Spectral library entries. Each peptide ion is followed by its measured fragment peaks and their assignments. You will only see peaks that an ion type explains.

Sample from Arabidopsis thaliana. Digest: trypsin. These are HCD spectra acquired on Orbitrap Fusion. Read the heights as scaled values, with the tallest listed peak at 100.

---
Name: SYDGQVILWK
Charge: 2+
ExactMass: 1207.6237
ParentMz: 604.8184
mass: [86.096,129.101,136.075,147.112,223.108,251.103,301.115,333.192,366.132,400.183,446.278,559.361,658.429,843.512,958.536]
height: [5,4,14,7,100,10,9,19,5,9,8,10,8,14,32]
ion: ["immonium L/I","y1-H2O+","immonium Y","y1+","a2+","b2+","int. DGQ","y2+","b3+","int. DGQV","y3+","y4+","y5+","y7+","y8+"]
Est. probability: 0.99

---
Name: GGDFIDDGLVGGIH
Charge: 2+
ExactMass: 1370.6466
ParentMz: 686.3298
mass: [110.071,120.080,156.076,230.077,349.151,377.146,383.204,401.168,482.272,652.377,882.435,995.516]
height: [9,96,54,51,65,33,83,14,38,32,100,42]
ion: ["immonium H","immonium F","y1+","b3+","a4+","b4+","y4+","int. IDDG","y5+","y7+","y9+","y10+"]
Est. probability: 0.99

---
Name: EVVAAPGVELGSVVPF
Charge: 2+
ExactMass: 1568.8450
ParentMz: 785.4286
mass: [120.080,169.133,197.129,201.123,211.106,229.118,242.150,254.149,263.139,270.182,300.156,310.177,328.187,343.198,362.207,381.213,383.193,399.223,442.267,452.251,470.262,496.277,553.299,567.317,624.338,723.402,852.444,965.543,1091.577,1109.594,1190.643,1208.652]
height: [1,1,1,5,1,8,1,3,100,1,2,5,5,2,4,6,11,6,3,3,6,8,6,3,3,4,5,1,4,2,2,2]
ion: ["immonium F","int. VP-CO","int. VP","a2+","b2-H2O+","b2+","int. VAA","int. PGV","y2+","int. VVA","int. ELG","b3-H2O+","b3+","int. GSVV","y3+","b4-H2O+","int. PGVE","b4+","a5+","b5-H2O+","b5+","int. PGVEL","int. PGVELG","b6+","b7+","b8+","b9+","b10+","b12-H2O+","b12+","b13-H2O+","b13+"]
Est. probability: 0.99

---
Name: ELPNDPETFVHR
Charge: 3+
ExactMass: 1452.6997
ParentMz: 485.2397
mass: [102.055,110.071,120.080,156.592,158.092,175.119,184.108,199.107,202.083,206.127,212.103,215.139,225.124,227.102,230.077,237.135,243.134,279.661,295.151,310.141,312.178,327.130,328.152,330.185,385.702,404.532,411.246,424.184,434.226,443.233,500.745,549.257,553.226,557.765,558.314,597.289,597.780,606.294,654.275,659.362,770.391,788.403,867.445,885.458,983.453,1000.485,1114.524]
height: [11,4,20,4,3,29,8,5,4,7,27,95,8,9,6,3,7,4,3,4,34,65,3,6,3,13,39,8,9,39,8,3,12,4,34,3,5,15,7,43,7,20,5,100,3,17,14]
ion: ["a1+","immonium H","immonium F","y2++","y1-NH3+","y1+","int. PN-CO","int. PE-CO","int. ND-CO","y3++","int. PN","a2+","b2-H2O+","int. PE","int. ND","int. VH","b2+","y4++","y2-NH3+","int. PET-H2O","y2+","int. PND","int. PET","y5++","y6-H2O++","y10+++","y3+","int. PNDP","y7-H2O++","y7++","y8++","y9-NH3++","int. PNDPE","y9++","y4+","y10-H2O++","y10-NH3++","y10++","int. PNDPET","y5+","y6-H2O+","y6+","y7-H2O+","y7+","y8-NH3+","y8+","y9+"]
Est. probability: 0.99

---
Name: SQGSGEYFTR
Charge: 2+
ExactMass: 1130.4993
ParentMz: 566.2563
mass: [84.045,101.072,102.056,136.077,145.061,175.122,187.073,188.106,198.090,199.074,216.101,255.111,256.096,259.143,273.124,274.105,276.171,331.130,406.216,423.242,513.745,569.280,586.309,697.337,715.354,754.363,772.375,841.395,859.409,898.420,899.406,916.432,1027.466]
height: [2,1,1,1,1,9,2,2,2,6,27,1,3,2,6,1,5,1,2,9,8,1,19,1,5,1,21,2,18,5,3,100,9]
ion: ["immonium E-H2O","immonium Q","immonium E","immonium Y","int. GS","y1+","int. GE","a2+","b2-H2O+","b2-NH3+","b2+","b3-H2O+","b3-NH3+","y2-NH3+","b3+","int. SGE","y2+","int. GSGE","y3-NH3+","y3+","y9-H2O++","y4-NH3+","y4+","y5-H2O+","y5+","y6-H2O+","y6+","y7-H2O+","y7+","y8-H2O+","y8-NH3+","y8+","y9-NH3+"]
Est. probability: 0.99